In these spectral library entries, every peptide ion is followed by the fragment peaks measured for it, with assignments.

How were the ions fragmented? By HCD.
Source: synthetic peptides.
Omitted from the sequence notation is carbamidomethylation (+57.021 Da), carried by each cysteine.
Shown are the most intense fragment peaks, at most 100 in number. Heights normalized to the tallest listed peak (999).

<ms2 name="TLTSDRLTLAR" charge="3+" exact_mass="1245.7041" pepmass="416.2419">
<MZ>110.07 112.09 115.09 116.07 120.08 123.12 129.07 129.10 130.09 131.12 133.04 136.08 142.12 143.12 147.11 157.13 158.09 161.09 167.09 169.13 172.12 175.12 178.06 183.11 183.15 185.13 185.17 187.14 195.09 197.13 201.12 215.14 216.12 217.14 219.15 225.12 226.12 229.13 244.17 246.16 247.14 253.17 255.15 260.20 270.19 272.17 276.06 300.16 319.71 323.69 329.68 339.20 344.72 357.23 359.25 365.24 376.25 379.23 380.24 385.21 387.74 389.15 402.23 435.77 437.75 444.28 450.75 460.29 466.27 482.31 485.31 490.28 493.28 494.78 500.28 501.79 507.79 516.79 521.78 573.38 573.82 574.32 599.35 601.34 618.37 629.33 641.34 700.40 728.39 746.42 757.44 759.44 770.38 787.43 827.47 830.47 847.47 858.47 883.46 914.50</MZ>
<intensity>121 125 104 72 608 65 187 648 120 44 59 132 72 95 157 75 112 61 73 70 108 591 68 46 49 47 115 999 128 470 219 223 355 194 279 45 174 59 51 52 101 146 57 75 48 485 108 57 63 47 124 72 75 52 46 267 86 49 283 66 50 63 70 109 155 355 89 170 114 74 235 113 64 114 170 181 63 483 61 182 105 53 66 102 207 47 61 74 65 45 52 54 110 57 63 52 58 52 66 48</intensity>
<label>"" "imm(R-NH3)" "" "" "" "" "" "" "" "" "" "" "" "" "" "" "y1-NH3+" "" "" "" "" "y1+" "" "" "" "" "" "a2+" "" "b2-H2O+" "" "b2+" "" "" "" "" "" "y2-NH3+" "" "y2+" "" "" "" "" "" "" "" "" "" "" "" "" "" "" "" "y6++" "" "" "" "" "" "" "" "" "" "" "" "y4+" "y8++" "" "" "" "" "" "" "" "y9-H2O++" "y9++" "" "y5+" "" "" "" "" "" "" "" "" "" "" "" "" "" "b7+" "y7-NH3+" "" "" "" "" ""</label>
</ms2>
Probability correct: 0.99

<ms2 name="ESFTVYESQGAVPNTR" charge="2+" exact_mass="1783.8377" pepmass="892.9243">
<MZ>102.05 120.08 136.08 158.09 171.08 173.13 175.12 181.06 183.11 186.09 187.07 189.09 198.09 199.07 201.12 207.11 212.10 216.10 217.08 221.13 229.12 231.11 235.11 235.14 249.12 253.12 255.11 259.14 263.14 265.12 273.12 276.17 293.11 300.13 313.15 316.15 318.14 328.13 330.18 336.15 344.16 346.14 356.20 362.14 364.15 373.18 380.14 384.15 390.21 392.19 399.19 409.22 410.20 411.17 413.12 417.21 418.20 419.20 427.23 429.17 437.20 443.22 447.19 452.22 453.21 455.19 465.20 469.25 470.23 473.20 487.26 490.19 500.25 501.24 518.26 526.30 528.25 546.25 564.26 565.22 569.31 586.33 618.26 657.36 714.39 825.42 842.45 912.44 929.48 1040.51 1041.49 1058.52 1126.29 1154.41 1203.57 1204.58 1221.58 1302.62 1320.65 1421.68</MZ>
<intensity>21 391 79 23 22 56 115 35 27 31 35 38 21 117 60 34 78 55 83 68 30 166 32 38 55 17 19 29 33 30 31 63 87 42 64 19 180 43 70 54 25 112 19 21 35 58 42 26 29 18 37 23 19 42 18 41 17 22 42 395 20 20 295 39 62 27 45 18 333 31 999 26 42 37 41 18 77 71 19 27 32 132 18 67 254 34 147 27 446 36 28 299 18 18 27 36 633 19 138 83</intensity>
<label>"a1+" "imm(F)" "imm(Y)" "y1-NH3+" "" "int(TV-CO)" "y1+" "" "int(TV-H2O)" "int(QG)" "" "a2+" "int(SQ-H2O)" "b2-H2O+" "int(TV)" "int(SF-CO)" "int(PN)" "int(SQ)" "b2+" "int(FT-CO)" "" "int(FT-H2O)" "int(SF)" "int(VY-CO)" "int(FT)" "" "int(SQG-H2O)" "y2-NH3+" "int(VY)" "int(YE-CO)" "int(SQG)" "y2+" "int(YE)" "" "int(PNT)" "" "" "" "" "a3+" "int(SQGA)" "b3-H2O+" "" "int(YES-H2O)" "b3+" "y3-NH3+" "int(YES)" "" "y3+" "" "" "" "" "" "" "" "" "" "" "" "" "" "b4-H2O+" "" "" "" "b4+" "y4-H2O+" "y4-NH3+" "" "y4+" "" "" "" "" "" "" "b5-H2O+" "" "" "y5-NH3+" "y5+" "" "y6+" "y7+" "y8-NH3+" "y8+" "" "y9+" "y10-H2O+" "y10-NH3+" "y10+" "" "" "y11-H2O+" "y11-H2O+ isotope" "y11+" "" "y12+" ""</label>
</ms2>
Probability correct: 0.99

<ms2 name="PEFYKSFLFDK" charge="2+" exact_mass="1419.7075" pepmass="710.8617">
<MZ>120.08 129.10 130.09 136.08 147.11 175.12 197.17 199.11 224.18 226.12 227.10 227.17 242.19 244.13 249.12 262.14 283.15 292.16 311.14 327.28 337.26 348.19 355.27 374.17 390.21 409.21 439.23 440.36 442.74 468.36 509.24 510.25 522.29 524.28 537.24 539.78 553.27 565.38 566.30 588.80 597.81 623.36 626.37 628.80 637.81 639.36 646.81 647.31 651.36 652.34 653.33 653.83 662.33 665.33 667.33 669.36 670.35 671.34 692.85 693.35 701.39 701.88 702.37 706.10 716.33 738.39 740.47 751.45 752.36 756.39 768.48 786.41 838.42 866.48 867.52 871.44 884.49 899.42 900.44 901.45 933.48 952.47 984.54 1012.51 1047.55 1049.52 1065.55 1159.58 1176.60 1177.60 1178.63 1180.64 1194.62 1274.60 1291.72 1292.70 1293.67 1305.64 1323.67 1333.63</MZ>
<intensity>43 443 77 20 286 31 95 416 25 39 999 28 67 47 21 391 61 33 26 20 43 26 111 544 58 339 35 45 29 118 153 42 128 30 217 20 163 79 56 24 621 62 20 25 200 27 33 37 27 163 167 134 401 139 96 126 33 54 153 174 30 409 332 21 25 48 20 33 59 510 27 71 207 27 29 20 413 66 36 39 35 363 24 179 488 40 255 167 40 51 334 48 777 207 122 116 39 29 208 24</intensity>
<label>"imm(F)" "y1-H2O+" "y1-NH3+" "imm(Y)" "y1+" "" "" "a2+" "" "" "b2+" "" "" "y2-H2O+" "" "y2+" "int(FY-CO)" "int(YK)" "int(FY)" "" "" "" "" "b3+" "" "y3+" "int(FYK)" "" "y7++" "" "a4+" "" "y4+" "y8++" "b4+" "" "" "" "" "y9-H2O++" "y9++" "" "" "b10-H2O++" "b10++" "" "" "b5-H2O+" "" "y5-NH3+" "y10-H2O++" "y10-NH3++" "y10++" "b5+" "" "y5+" "" "" "" "" "" "" "" "" "" "y6-H2O+" "" "" "b6+" "y6+" "" "" "" "y7-H2O+" "" "" "y7+" "b7+" "" "" "" "" "" "b8+" "y8+" "" "" "b9+" "y9-H2O+" "y9-NH3+" "" "" "y9+" "b10+" "" "" "" "y10-H2O+" "y10+" ""</label>
</ms2>
Probability correct: 0.99

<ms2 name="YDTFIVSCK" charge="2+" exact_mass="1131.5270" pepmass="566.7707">
<MZ>110.07 119.05 120.08 129.10 130.09 133.04 136.08 147.04 147.11 159.09 162.09 175.12 185.16 187.11 197.09 201.12 203.12 206.08 207.11 213.03 213.16 216.13 217.08 220.07 221.13 231.11 233.09 233.16 238.12 248.07 249.12 251.10 261.16 266.08 268.13 271.12 272.11 279.10 288.20 289.13 290.12 300.19 303.17 307.14 318.15 329.13 334.14 336.12 344.20 346.14 359.14 360.23 362.13 362.21 364.15 376.16 380.14 394.18 402.23 431.23 437.18 449.24 459.22 461.28 463.20 475.23 477.23 481.21 482.20 493.24 499.22 509.20 514.27 558.30 576.30 588.31 606.33 701.35 718.40 753.40 854.44 874.46 951.46 969.47 975.52</MZ>
<intensity>13 36 121 140 42 45 999 13 118 18 12 31 27 17 13 16 26 13 70 18 35 10 36 24 177 27 226 57 12 101 161 262 62 11 10 11 11 366 11 49 28 16 14 322 46 58 14 18 18 117 15 17 129 83 78 32 96 639 11 13 18 15 22 10 15 45 49 45 13 418 11 16 13 11 11 12 271 11 13 107 107 13 31 53 13</intensity>
<label>"" "" "imm(F)" "y1-H2O+" "y1-NH3+" "imm(C(cam))" "imm(Y)" "" "y1+" "" "" "" "int(IV-CO)" "int(VS)" "" "" "" "" "" "" "int(IV)" "" "int(DT)" "int(SC-CO)" "int(TF-CO)" "int(TF-H2O)" "" "int(FI-CO)" "y4-H2O++" "int(SC)" "int(TF)" "a2+" "int(FI)" "" "" "" "" "b2+" "" "y2-H2O+" "y2-NH3+" "int(IVS)" "" "y2+" "" "" "" "" "int(TFI-H2O)" "int(DTF-H2O)" "" "int(FIV)" "b3-H2O+" "int(TFI)" "int(DTF)" "y3-H2O+" "b3+" "y3+" "" "" "" "" "" "int(TFIV)" "" "y4-H2O+" "int(DTFI)" "" "" "y4+" "" "b4-H2O+" "" "" "" "y5-H2O+" "y5+" "" "" "y6+" "y7+" "" "y8-H2O+" "y8+" ""</label>
</ms2>
Probability correct: 0.99

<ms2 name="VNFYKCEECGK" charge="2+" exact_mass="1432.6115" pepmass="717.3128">
<MZ>120.08 127.09 129.10 130.09 133.04 136.08 147.11 169.10 186.12 187.11 197.09 204.13 214.12 234.12 245.09 262.12 283.14 290.08 292.17 311.14 316.16 333.19 343.18 344.16 346.15 347.14 361.19 364.16 380.16 401.11 408.16 418.18 419.12 425.18 436.15 439.23 447.18 455.69 475.20 479.23 493.21 496.26 507.23 524.25 536.25 537.22 542.22 547.22 564.24 579.16 593.24 599.26 601.75 604.23 610.76 615.75 622.25 636.17 650.26 650.76 658.77 659.27 662.80 667.78 671.81 673.26 691.27 699.79 707.25 708.32 708.80 710.28 713.31 728.31 747.25 764.27 765.26 782.28 812.38 842.35 857.35 858.34 870.32 892.37 910.38 927.34 941.42 945.35 971.40 982.42 1017.38 1055.42 1056.43 1070.46 1073.44 1202.50 1220.51 1317.53 1334.55 1345.52</MZ>
<intensity>135 17 310 54 38 111 97 103 138 16 159 254 999 162 15 91 134 45 112 29 68 19 27 17 28 27 444 360 15 18 23 15 82 72 27 14 21 146 76 87 177 50 21 30 21 194 16 55 25 43 17 22 24 35 381 79 177 28 26 44 16 110 14 466 17 98 25 27 41 26 120 38 14 23 14 69 64 792 33 16 36 16 24 52 613 18 34 18 20 16 26 30 30 38 517 21 278 24 51 37</intensity>
<label>"imm(F)" "" "y1-H2O+" "y1-NH3+" "imm(C(cam))" "imm(Y)" "y1+" "" "a2+" "y2-NH3+" "b2-NH3+" "y2+" "b2+" "int(NF-CO)" "" "int(NF)" "int(FY-CO)" "int(CE)" "int(YK)" "int(FY)" "" "a3+" "b3-H2O+" "b3-NH3+" "y3-H2O+" "y3-NH3+" "b3+" "y3+" "" "int(CEE-H2O)" "" "int(KCE)" "int(CEE)" "int(NFY)" "" "int(FYK)" "y7-NH3++" "y7++" "y4-H2O+" "" "y4+" "a4+" "b4-NH3+" "b4+" "" "y8++" "" "int(KCEE)" "" "int(CEEC)" "" "int(FYKC)" "y9-H2O++" "y5-H2O+" "y9++" "b9++" "y5+" "" "" "" "y10-H2O++" "y10-NH3++" "" "y10++" "" "" "" "" "" "" "prec-NH3++" "" "" "" "" "y6-H2O+" "y6-NH3+" "y6+" "b6+" "" "" "" "" "y7-H2O+" "y7+" "" "b7+" "" "" "" "" "y8-H2O+" "y8-H2O+ isotope" "b8+" "y8+" "y9-H2O+" "y9+" "y10-NH3+" "y10+" ""</label>
</ms2>
Probability correct: 0.99

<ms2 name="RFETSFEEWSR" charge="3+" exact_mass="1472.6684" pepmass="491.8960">
<MZ>102.06 120.08 129.10 130.06 130.09 136.08 141.10 147.11 158.09 159.09 169.10 175.12 177.10 183.15 185.16 189.13 199.18 205.10 205.12 207.11 213.16 216.11 217.13 219.08 221.13 229.12 233.16 234.14 235.14 240.13 241.08 242.19 243.11 244.09 245.12 245.19 247.08 249.12 251.10 253.09 260.20 262.15 267.15 277.12 279.10 283.14 293.14 295.15 302.15 304.18 330.22 371.71 381.21 385.72 392.18 430.17 431.20 433.22 446.28 448.23 467.84 475.25 506.27 516.26 534.27 544.28 556.33 557.31 559.26 574.34 577.27 579.29 593.30 594.32 602.35 603.29 618.38 621.30 664.35 670.30 673.31 688.30 689.37 706.32 734.38 740.37 768.37 770.45 781.44 788.35 836.43 853.38 854.40 869.42 897.41 898.40 901.44 1012.47 1026.47 1029.49</MZ>
<intensity>71 999 221 25 42 139 18 90 18 98 23 117 18 17 65 29 22 25 26 33 19 25 23 19 36 18 20 58 20 22 24 18 18 21 25 23 50 33 18 18 30 129 120 42 32 19 21 19 20 17 28 68 39 167 17 30 23 70 28 278 17 24 23 48 71 38 24 30 59 90 357 36 86 24 31 194 30 284 40 21 18 91 192 262 19 102 157 80 18 49 125 65 25 33 79 22 31 20 20 28</intensity>
<label>"imm(E)" "imm(F)" "" "" "" "" "" "" "y1-NH3+" "imm(W)" "" "y1+" "" "" "" "" "" "" "" "" "" "y3-NH3++" "" "" "" "" "" "" "" "" "" "" "" "" "y2-NH3+" "" "" "int(FE-CO)" "" "" "" "y2+" "" "int(FE)" "" "" "" "" "b5-H2O++" "b2+" "" "" "" "" "" "" "y3-NH3+" "b3+" "" "y3+" "" "" "a4+" "b4-H2O+" "b4+" "" "" "" "y4-H2O+" "" "y4+" "" "a5+" "" "" "b5-H2O+" "" "b5+" "" "" "" "y5-H2O+" "" "y5+" "" "a6+" "b6+" "" "" "" "" "y6+" "" "" "b7+" "" "" "" "" ""</label>
</ms2>
Probability correct: 0.99